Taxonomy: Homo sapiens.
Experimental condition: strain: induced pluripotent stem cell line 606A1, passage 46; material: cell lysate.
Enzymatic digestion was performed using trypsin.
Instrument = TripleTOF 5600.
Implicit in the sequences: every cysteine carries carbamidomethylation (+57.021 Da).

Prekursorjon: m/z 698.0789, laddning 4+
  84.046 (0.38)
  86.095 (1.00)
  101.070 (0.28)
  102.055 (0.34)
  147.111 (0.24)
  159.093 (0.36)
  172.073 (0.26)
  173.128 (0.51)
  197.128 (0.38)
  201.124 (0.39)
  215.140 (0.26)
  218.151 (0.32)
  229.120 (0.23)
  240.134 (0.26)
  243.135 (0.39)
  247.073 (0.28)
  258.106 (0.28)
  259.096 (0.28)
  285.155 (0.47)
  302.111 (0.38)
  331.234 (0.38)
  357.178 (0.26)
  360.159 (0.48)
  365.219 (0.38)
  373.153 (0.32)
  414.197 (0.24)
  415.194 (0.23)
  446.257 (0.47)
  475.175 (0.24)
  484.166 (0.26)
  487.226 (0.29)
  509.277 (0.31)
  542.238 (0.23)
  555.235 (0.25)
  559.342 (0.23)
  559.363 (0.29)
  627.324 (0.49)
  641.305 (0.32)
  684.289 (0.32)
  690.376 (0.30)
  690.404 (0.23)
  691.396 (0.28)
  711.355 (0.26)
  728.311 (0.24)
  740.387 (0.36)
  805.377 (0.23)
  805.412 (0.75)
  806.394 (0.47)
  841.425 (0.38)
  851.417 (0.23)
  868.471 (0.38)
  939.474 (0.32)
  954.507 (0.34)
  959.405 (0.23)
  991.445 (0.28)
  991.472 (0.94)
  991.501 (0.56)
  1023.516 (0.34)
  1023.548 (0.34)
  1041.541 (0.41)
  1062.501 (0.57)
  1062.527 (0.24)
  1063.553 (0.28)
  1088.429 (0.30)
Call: SLQENEEEEIGNLELAWDMLDLAK
Probability correct: 99%
Alternative assignments: none
Monoisotopic mass: 2788.3113 Da; Precursor mass error: -8.9 ppm; Backbone bonds with an ion: 12 of 23; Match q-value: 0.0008; Source protein: Nuclear autoantigenic sperm protein (NASP, P49321); Protein's organism: Homo sapiens; Order taken from the database: S1-L2, Q3-E8, I10-L15
Identified fragments: 84.046 -> imm. E-H2O, 86.095 -> imm. L/I, 101.070 -> imm. Q, 102.055 -> imm. E, 147.111 -> y1, 159.093 -> imm. W, 173.128 -> a2, 201.124 -> b2, 218.151 -> y2, 285.155 -> internal-IGN, 331.234 -> y3, 357.178 -> internal-NLE, 360.159 -> internal-DML, 373.153 -> internal-AWD, 414.197 -> internal-EIGN, 446.257 -> y4, 555.235 -> b5-NH3, 559.342 -> y5, 684.289 -> b6-NH3, 690.376 -> y6, 805.412 -> y7, 959.405 -> b8, 991.501 -> y8, 1062.527 -> y9, 1088.429 -> b9